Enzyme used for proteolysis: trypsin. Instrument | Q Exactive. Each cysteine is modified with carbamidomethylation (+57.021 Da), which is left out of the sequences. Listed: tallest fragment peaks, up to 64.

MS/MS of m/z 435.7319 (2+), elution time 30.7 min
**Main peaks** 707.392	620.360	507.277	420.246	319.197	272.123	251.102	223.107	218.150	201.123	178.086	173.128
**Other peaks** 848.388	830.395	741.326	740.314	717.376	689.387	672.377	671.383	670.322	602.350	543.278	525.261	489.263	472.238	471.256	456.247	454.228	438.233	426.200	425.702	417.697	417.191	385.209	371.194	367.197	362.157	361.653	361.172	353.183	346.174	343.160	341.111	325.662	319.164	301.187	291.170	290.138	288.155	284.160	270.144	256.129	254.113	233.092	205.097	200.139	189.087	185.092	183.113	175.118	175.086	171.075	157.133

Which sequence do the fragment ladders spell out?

The precursor has m/z 435.7319 and charge 2+, which gives a neutral mass of 869.449 Da.

The y series is read from the C-terminus and starts from water plus a proton (19.018):
y2 218.150: +199.132 = a gap consistent with A + K
y3 319.197: +101.047 = T
y4 420.246: +101.049 = T
y5 507.277: +87.031 = S
y6 620.360: +113.083 = L/I
y7 707.392: +87.032 = S
From the last y ion to the intact peptide (MH+): 163.06 = Y

From these steps alone: YSLSTT[199.132]. Each L may be isoleucine.

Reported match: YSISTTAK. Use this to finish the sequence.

- AK: calculated 199.132, observed 199.132
Total: 869.449 Da calculated, 869.449 Da from the precursor.

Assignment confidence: confident, 99%
Annotation: 171.075 is internal ST-18 | 189.087 is internal ST | 200.139 is y(2)-18 | 201.123 is y(2)-17 | 218.150 is y(2) | 223.107 is a(2) | 233.092 is b(2)-18 | 251.102 is b(2) | 270.144 is internal SIS-18 | 288.155 is internal SIS | 301.187 is y(3)-18 | 319.197 is y(3) | 346.174 is b(3)-18 | 361.172 is internal STTA | 420.246 is y(4) | 489.263 is y(5)-18 | 507.277 is y(5) | 602.350 is y(6)-18 | 620.360 is y(6) | 689.387 is y(7)-18 | 707.392 is y(7)